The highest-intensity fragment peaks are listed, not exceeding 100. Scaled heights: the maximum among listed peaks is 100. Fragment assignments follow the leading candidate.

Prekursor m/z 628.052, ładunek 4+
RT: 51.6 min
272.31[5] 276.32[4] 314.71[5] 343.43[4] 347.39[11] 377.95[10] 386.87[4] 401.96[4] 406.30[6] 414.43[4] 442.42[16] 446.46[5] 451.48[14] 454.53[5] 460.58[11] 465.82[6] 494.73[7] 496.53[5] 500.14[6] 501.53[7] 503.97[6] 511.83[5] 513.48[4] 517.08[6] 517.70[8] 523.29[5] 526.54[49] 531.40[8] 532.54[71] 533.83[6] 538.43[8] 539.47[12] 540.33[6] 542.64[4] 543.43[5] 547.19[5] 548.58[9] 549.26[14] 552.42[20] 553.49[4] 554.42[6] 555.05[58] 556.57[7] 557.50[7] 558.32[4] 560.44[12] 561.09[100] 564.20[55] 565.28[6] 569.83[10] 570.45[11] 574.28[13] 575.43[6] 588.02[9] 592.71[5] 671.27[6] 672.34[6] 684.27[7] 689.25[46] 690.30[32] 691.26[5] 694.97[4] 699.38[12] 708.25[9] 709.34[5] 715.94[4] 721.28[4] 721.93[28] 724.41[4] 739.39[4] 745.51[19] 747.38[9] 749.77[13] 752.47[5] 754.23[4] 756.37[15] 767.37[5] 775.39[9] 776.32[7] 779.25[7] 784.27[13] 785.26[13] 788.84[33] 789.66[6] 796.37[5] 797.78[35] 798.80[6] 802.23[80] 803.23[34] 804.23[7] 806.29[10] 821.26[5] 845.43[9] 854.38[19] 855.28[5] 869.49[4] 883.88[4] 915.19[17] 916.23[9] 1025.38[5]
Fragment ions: 574.28 = y5, 689.25 = y6, 802.23 = y7, 915.19 = y8, 561.09 = b8++, 699.38 = b10++, 756.37 = b11++, 797.78 = b12++, 854.38 = b13++, 784.27 = y7-H2O, 747.38 = b11-H2O++, 788.84 = b12-H2O++, 845.43 = b13-H2O++, 575.43 = y5 isotope, 803.23 = y7 isotope, 916.23 = y8 isotope
Top hit: [+304.2054]-HADGSFSDEM[+15.9949]NT[-18.0106]ILDNLATR
Reliability: toss-up, 40%
Close rivals: [+304.2054]-HADGS[-18.0106]FSDEM[+15.9949]NTILDNLATR (long shot, 20%); [+304.2054]-HADGSFS[-18.0106]DEM[+15.9949]NTILDNLATR (long shot, 10%); [+304.2054]-HADGSFSDE[-18.0106]M[+15.9949]NTILDNLATR (long shot, 10%)
Same sequence; the site is what is uncertain.
Neutral mass: 2508.179 Da

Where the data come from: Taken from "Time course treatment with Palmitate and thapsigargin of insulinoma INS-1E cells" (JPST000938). Sample origin: Rattus rattus. Sample conditions: material: INS-1E insulinoma cells; strain: INS-1E. Digestion of the proteins employed trypsin. The measurements used LTQ Orbitrap Velos as the mass spectrometer and CID for fragmentation. The fragment scans are low resolution (about ±0.5 m/z).